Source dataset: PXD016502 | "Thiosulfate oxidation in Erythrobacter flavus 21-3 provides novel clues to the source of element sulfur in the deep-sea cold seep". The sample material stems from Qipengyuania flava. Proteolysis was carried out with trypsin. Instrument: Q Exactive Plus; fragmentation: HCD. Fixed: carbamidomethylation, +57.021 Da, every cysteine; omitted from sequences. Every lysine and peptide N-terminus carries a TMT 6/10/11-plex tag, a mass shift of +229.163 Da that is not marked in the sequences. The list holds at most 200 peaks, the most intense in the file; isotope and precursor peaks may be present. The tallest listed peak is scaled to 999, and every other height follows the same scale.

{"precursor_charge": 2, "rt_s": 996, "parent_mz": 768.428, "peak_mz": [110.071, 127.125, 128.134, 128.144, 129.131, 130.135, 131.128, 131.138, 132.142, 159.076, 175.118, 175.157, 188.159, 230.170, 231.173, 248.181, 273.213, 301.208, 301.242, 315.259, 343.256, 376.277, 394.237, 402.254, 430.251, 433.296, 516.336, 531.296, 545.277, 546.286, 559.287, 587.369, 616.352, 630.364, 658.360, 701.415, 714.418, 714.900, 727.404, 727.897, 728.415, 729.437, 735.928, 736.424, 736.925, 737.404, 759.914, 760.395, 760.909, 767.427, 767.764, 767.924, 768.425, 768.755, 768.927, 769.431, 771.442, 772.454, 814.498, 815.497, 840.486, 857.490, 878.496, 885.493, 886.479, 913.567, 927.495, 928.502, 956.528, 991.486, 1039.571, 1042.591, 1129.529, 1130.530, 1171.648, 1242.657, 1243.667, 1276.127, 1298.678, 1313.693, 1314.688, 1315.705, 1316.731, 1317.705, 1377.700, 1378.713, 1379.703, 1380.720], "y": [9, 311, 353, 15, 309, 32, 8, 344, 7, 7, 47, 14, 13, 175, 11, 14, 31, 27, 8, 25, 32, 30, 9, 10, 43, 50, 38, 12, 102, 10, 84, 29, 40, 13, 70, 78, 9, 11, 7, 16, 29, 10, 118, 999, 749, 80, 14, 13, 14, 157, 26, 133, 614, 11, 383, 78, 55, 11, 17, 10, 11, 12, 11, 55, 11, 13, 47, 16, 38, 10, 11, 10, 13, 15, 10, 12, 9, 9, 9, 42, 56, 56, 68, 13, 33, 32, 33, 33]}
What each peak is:
376.28,y1
433.30,y2
878.50,y6
301.21,b1
430.25,b2
559.29,b3
658.36,b4
771.44,b5
885.49,b6
956.53,b7
516.34,y3-CH4SO
587.37,y4-CH4SO
701.42,y5-CH4SO
814.50,y6-CH4SO
913.57,y7-CH4SO
1171.65,y9-CH4SO
273.21,a1
402.25,a2
531.30,a3
630.36,a4
857.49,a6
759.91,precursor-NH3++
768.43,precursor++
230.17,intact tag
127.13,tag reporter
128.13,tag reporter
129.13,tag reporter
130.14,tag reporter
131.14,tag reporter
132.14,tag reporter isotope
231.17,intact tag isotope
768.93,precursor++ isotope
769.43,precursor++ 2nd isotope
815.50,y6-CH4SO isotope
ID: AEEVLNAM[Oxidation]GK
Certainty: 99%
Could also be: none close
Mods: oxidation on M8; Elemental formula: C60[13C]8H116N14[15N]2O21S; Theoretical neutral mass: 1534.8431 Da; Share of listed intensity explained: 51%; Cleavages seen: 9 of 9; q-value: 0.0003; Precursor neutral mass: 1534.841 Da; Order taken from the database: none